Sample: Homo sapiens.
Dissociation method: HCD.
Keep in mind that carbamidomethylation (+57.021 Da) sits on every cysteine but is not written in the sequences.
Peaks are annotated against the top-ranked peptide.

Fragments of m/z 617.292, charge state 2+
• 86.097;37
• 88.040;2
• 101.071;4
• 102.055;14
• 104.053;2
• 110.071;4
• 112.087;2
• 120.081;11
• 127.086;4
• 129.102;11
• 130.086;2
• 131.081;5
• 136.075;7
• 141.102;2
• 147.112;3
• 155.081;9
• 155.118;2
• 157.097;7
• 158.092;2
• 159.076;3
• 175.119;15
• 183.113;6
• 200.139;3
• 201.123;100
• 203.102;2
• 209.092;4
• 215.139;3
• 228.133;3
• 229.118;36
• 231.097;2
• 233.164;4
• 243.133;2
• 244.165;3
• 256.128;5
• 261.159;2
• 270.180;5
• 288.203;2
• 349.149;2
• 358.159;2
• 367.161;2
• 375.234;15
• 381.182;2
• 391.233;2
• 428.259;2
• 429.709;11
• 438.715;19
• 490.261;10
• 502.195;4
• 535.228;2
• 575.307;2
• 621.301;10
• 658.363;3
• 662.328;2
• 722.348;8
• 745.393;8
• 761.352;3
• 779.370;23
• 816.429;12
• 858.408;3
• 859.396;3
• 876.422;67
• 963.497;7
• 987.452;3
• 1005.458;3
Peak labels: y1 +R at 175.119, y2 +I at 288.203, y3 +S at 375.234, y4 +D at 490.261, y5 +M at 621.301, y6 +T at 722.348, y7 +G at 779.370, y8 +P at 876.422, y8²⁺ at 438.715, y9 +E at 1005.458, b2 +DL at 229.118, b3 +E at 358.159, y1-NH3 at 158.092, y7-H2O at 761.352, y7-H2O²⁺ at 381.182, y8-H2O at 858.408, y8-NH3 at 859.396, y8-H2O²⁺ at 429.709, y9-H2O at 987.452, a1 at 88.040, a2 at 201.123, int. PG-CO at 127.086, int. GT-CO at 131.081, int. PG at 155.081, int. GT at 159.076, int. LE-CO at 215.139, int. LE at 243.133, int. PGT at 256.128, int. PGTMD at 502.195, Imm-L/I at 86.097, Imm-E at 102.055, Imm-M at 104.053, Imm-R-NH3 at 112.087
Best match: DLEPGTMDSIR
Certainty: confident, 99%
Next best: none
Modified residues: none | Theoretical neutral mass: 1232.5707 Da | Intensity explained: 77% | Protein: Tubulin beta-1 chain (TUBB1, Q9H4B7) | Measured neutral mass: 1232.569 Da | Stretches of unproven order: D1-L2